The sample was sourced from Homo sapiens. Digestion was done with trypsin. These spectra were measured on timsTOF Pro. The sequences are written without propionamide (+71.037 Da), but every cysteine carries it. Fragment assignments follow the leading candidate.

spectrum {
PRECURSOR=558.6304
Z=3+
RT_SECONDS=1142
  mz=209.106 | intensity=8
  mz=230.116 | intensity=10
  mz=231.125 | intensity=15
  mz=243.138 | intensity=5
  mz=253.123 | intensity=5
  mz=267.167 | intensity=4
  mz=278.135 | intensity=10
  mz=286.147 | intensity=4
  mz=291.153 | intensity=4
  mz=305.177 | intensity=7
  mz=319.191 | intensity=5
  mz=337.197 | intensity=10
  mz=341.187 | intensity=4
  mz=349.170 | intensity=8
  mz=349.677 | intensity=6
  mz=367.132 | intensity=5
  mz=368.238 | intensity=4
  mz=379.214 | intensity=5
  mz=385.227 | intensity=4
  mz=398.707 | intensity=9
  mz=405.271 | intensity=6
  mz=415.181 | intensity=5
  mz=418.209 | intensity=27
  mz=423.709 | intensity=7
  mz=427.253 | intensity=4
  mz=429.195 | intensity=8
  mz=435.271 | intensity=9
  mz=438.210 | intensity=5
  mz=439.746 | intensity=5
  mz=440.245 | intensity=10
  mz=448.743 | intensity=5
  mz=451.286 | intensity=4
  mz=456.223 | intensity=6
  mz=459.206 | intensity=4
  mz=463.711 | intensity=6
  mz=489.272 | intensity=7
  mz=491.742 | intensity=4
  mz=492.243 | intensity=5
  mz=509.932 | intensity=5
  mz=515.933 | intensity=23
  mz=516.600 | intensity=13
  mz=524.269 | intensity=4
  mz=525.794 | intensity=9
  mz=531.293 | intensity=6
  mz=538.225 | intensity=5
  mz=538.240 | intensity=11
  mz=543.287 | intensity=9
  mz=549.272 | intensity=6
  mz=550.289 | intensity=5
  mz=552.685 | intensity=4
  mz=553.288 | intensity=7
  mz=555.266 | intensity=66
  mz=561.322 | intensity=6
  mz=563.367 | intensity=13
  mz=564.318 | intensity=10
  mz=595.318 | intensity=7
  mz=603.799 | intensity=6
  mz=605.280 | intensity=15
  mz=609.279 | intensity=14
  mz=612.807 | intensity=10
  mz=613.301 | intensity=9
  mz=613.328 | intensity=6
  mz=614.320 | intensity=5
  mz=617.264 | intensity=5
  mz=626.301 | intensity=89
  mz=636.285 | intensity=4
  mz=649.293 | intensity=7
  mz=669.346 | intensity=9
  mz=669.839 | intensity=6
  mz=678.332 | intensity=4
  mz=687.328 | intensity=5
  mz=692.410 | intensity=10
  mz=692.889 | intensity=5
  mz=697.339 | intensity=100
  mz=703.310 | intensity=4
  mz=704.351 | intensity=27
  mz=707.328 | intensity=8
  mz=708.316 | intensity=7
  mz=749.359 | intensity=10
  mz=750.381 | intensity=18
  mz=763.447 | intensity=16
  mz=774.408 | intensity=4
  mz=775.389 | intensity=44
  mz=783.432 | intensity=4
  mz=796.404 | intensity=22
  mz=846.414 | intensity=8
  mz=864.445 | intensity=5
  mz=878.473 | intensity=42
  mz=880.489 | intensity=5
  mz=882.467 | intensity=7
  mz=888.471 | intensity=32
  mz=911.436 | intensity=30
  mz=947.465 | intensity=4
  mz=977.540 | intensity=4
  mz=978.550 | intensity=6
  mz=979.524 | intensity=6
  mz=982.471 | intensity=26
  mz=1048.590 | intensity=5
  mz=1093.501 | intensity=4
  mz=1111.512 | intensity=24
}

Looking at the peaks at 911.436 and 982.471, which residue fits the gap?
The gap is 71.035, which matches alanine (A), residue mass 71.037.

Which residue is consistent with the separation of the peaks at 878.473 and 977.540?
Delta = 99.067; match: valine (V) (residue mass 99.068).

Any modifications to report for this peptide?
None to report.

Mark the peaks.
418.209 y(3) +QDR | 555.266 y(4) +H | 278.135 y(4)^2 | 626.301 y(5) +A | 697.339 y(6) +A | 349.170 y(6)^2 | 796.404 y(7) +V | 398.707 y(7)^2 | 911.436 y(8) +D | 456.223 y(8)^2 | 982.471 y(9) +A | 491.742 y(9)^2 | 1111.512 y(10) +E | 612.807 y(11)^2 +L | 669.346 y(12)^2 +L | 515.933 y(14)^3 +HA | 337.197 b(3) +KHA | 563.367 b(5) +LL | 692.410 b(6) +E | 763.447 b(7) +A | 878.473 b(8) +D | 439.746 b(8)^2 | 977.540 b(9) +V | 489.272 b(9)^2 | 1048.590 b(10) +A | 750.381 b(14)^2 | 538.240 y(4)-17 | 609.279 y(5)-17 | 1093.501 y(10)-18 | 603.799 y(11)-18^2 | 319.191 b(3)-18 | 209.106 internal HA | 415.181 internal EADV | 427.253 internal ALLE | 435.271 internal HALL | 492.243 y(9)^2 M+1

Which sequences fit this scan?
- KHALLEADVAAHQDR (confidence 0.99)